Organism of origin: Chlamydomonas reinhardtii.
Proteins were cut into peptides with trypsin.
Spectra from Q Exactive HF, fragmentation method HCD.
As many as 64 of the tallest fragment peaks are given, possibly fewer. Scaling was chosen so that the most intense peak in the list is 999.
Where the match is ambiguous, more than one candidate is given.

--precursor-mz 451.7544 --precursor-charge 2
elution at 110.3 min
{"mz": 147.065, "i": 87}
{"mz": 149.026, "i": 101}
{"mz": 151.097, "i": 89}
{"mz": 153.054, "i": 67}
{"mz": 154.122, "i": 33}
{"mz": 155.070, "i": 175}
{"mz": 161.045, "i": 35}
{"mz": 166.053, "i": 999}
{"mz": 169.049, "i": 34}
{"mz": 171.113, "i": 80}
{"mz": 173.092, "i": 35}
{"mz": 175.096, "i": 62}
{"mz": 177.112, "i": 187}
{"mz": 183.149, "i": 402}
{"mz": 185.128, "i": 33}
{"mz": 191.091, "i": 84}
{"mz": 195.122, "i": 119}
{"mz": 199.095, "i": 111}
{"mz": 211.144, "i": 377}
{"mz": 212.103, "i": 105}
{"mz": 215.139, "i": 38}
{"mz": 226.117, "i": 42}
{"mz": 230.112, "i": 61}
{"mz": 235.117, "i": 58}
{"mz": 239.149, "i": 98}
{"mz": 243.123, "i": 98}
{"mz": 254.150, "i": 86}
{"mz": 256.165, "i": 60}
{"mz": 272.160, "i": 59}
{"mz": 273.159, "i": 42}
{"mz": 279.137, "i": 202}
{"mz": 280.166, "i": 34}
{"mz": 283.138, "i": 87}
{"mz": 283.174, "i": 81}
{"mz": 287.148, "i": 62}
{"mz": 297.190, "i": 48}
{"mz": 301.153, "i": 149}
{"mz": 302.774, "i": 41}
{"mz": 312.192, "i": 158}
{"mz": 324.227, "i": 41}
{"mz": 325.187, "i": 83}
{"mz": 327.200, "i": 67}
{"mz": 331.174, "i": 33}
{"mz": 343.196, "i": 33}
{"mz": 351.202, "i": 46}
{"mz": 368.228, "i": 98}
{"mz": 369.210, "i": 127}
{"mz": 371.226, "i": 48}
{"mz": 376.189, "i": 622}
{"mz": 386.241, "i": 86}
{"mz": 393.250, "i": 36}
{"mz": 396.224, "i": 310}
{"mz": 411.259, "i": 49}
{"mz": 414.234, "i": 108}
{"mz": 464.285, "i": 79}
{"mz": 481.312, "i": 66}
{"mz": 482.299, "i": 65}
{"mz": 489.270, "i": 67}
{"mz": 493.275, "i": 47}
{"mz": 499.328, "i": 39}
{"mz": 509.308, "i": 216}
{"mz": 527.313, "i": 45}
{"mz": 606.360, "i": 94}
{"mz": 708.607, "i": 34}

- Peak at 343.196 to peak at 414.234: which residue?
  The difference is 71.038, which corresponds to alanine (A), residue mass 71.037.

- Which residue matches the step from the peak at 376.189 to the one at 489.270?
  The residue matching the gap of 113.081 is leucine or isoleucine (L/I), residue mass 113.084.

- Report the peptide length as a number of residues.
  9 residues in total.

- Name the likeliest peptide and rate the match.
  #1 LGTAALPIM(+15.99), probability 0.99

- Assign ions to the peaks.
  166.053 is y1, 279.137 is y2, 376.189 is y3, 489.270 is y4, 171.113 is b2, 272.160 is b3, 343.196 is b4, 414.234 is b5, 527.313 is b6, 215.139 is y2-64, 312.192 is y3-64, 254.150 is b3-18, 325.187 is b4-18, 396.224 is b5-18, 509.308 is b6-18, 606.360 is b7-18, 386.241 is a5, 173.092 is int. TA, 183.149 is int. LP-28, 185.128 is int. AL, 211.144 is int. LP, 212.103 is int. GTA-18, 230.112 is int. GTA, 256.165 is int. AAL, 324.227 is int. LPI

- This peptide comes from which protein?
  Eukaryotic translation initiation factor 3 subunit F (CHLRE_16g654500v5, A0A2K3CT30), residues 283 to 291.

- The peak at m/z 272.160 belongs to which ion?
  m/z 272.160: b3, the first 3 residues (LGT), charge 1+.